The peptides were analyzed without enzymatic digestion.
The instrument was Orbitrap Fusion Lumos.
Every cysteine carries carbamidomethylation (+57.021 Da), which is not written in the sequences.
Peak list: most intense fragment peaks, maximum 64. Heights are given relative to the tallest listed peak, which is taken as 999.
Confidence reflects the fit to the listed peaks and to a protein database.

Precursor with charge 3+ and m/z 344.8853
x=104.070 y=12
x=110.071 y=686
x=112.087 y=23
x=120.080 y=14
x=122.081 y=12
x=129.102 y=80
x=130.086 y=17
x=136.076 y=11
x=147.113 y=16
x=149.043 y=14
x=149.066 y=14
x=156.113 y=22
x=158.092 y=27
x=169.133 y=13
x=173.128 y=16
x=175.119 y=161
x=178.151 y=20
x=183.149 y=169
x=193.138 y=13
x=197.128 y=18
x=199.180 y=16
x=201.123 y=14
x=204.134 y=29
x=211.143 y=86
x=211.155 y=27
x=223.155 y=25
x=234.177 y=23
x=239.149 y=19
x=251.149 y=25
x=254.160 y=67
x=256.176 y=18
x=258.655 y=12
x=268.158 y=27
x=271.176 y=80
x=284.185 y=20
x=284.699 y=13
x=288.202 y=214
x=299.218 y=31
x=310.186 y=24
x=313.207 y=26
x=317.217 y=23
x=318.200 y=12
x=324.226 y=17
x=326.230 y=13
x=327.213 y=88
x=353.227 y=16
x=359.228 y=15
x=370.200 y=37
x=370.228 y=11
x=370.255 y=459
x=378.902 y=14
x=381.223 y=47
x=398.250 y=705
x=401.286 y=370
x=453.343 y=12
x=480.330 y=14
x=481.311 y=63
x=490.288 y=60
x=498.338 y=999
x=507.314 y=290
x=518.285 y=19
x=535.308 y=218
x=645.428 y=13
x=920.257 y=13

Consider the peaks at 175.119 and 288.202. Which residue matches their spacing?
The gap is 113.083, which matches leucine or isoleucine (L/I), residue mass 113.084.

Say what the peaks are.
m/z 175.119: y1 +R
m/z 288.202: y2 +L
m/z 401.286: y3 +I
m/z 498.338: y4 +P
m/z 318.200: y5^2 +H
m/z 256.176: b2 +RV
m/z 327.213: b3 +A
m/z 398.250: b4 +A
m/z 535.308: b5 +H
m/z 268.158: b5^2
m/z 158.092: y1-NH3
m/z 271.176: y2-NH3
m/z 480.330: y4-H2O
m/z 481.311: y4-NH3
m/z 239.149: b2-NH3
m/z 120.080: b2-NH3^2
m/z 310.186: b3-NH3
m/z 381.223: b4-NH3
m/z 518.285: b5-NH3
m/z 299.218: a3
m/z 370.255: a4
m/z 507.314: a5
m/z 183.149: PI-CO internal
m/z 211.143: PI internal
m/z 324.226: PIL internal
m/z 110.071: imm. H
m/z 112.087: imm. R-NH3

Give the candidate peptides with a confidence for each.
RVAAHPILR
Chance of being right: 99%
Not ruled out: none found

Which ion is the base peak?
The ion y4 accounts for m/z 498.338: the last 4 residues (PILR), charge 1+.

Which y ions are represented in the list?
y1, y2, y3, y4 and y5.